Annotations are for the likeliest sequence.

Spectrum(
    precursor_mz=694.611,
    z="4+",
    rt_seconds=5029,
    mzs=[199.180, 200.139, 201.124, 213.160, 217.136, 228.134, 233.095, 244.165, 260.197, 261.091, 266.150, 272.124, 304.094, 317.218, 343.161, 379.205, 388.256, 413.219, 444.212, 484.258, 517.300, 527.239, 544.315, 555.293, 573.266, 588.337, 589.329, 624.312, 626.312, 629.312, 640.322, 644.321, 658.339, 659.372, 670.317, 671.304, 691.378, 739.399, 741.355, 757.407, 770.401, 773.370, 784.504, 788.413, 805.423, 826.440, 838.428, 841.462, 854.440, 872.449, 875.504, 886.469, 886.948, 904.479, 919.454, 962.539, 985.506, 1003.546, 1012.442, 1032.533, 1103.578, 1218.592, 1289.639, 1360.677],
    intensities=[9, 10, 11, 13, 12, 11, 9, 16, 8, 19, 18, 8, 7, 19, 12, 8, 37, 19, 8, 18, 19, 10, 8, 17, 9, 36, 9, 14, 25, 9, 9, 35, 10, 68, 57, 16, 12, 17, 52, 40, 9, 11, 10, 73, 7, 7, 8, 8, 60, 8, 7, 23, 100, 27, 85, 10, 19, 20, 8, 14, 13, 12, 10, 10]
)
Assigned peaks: y2 +IK 260.197, y3 +G 317.218, y4 +A 388.256, y5 +E 517.300, y6 +A 588.337, y7 +A 659.372, y8 +E 788.413, y9 +M 919.454, y10 +I 1032.533, y11 +A 1103.578, y12 +D 1218.592, y13 +A 1289.639, y14 +A 1360.677, y17 2+ +PAF 838.428, y18 2+ +P 886.948, b3 +VGA 228.134, b4 +D 343.161, b5 +T 444.212, b7 +SI 644.321, b8 +I 757.407, b9 +F 904.479, b10 +V 1003.546, y8-H2O 770.401, b7-H2O 626.312, b8-H2O 739.399, b9-H2O 886.469, a3 200.139, int(SI) 201.124, int(ME-CO) 233.095, int(ME) 261.091, int(PPA) 266.150, int(EAA) 272.124, int(PPAF) 413.219, int(PPAFA) 484.258, int(PPAFAA) 555.293, int(PAFAAD) 573.266
Putative peptide: VGADTSIIFVPPAFAADAIMEAAEAGIK
Certainty: near certain, 99%
Other possibilities: none
Modified residues: none
Formula: C126H199N29O39S
Intensity explained: 67%
Cleavages seen: 21 of 27
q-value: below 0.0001
Measured neutral mass: 2774.415 Da

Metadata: Source organism: Maribacter sp. MAR_2009_72. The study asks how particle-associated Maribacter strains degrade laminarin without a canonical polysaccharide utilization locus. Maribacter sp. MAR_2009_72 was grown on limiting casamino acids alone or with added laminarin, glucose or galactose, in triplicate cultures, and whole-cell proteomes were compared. The sample: strain: MAR_2009_72 (DSM 29384); material: cells; medium: HaHa_100V with 0.3 g/L casamino acids; treatment: galactose; dose: 2 g/L; time: harvest at OD600 0.25. Digestion of the proteins employed trypsin. The fragmentation method was HCD, and the measurements were made on Q Exactive HF.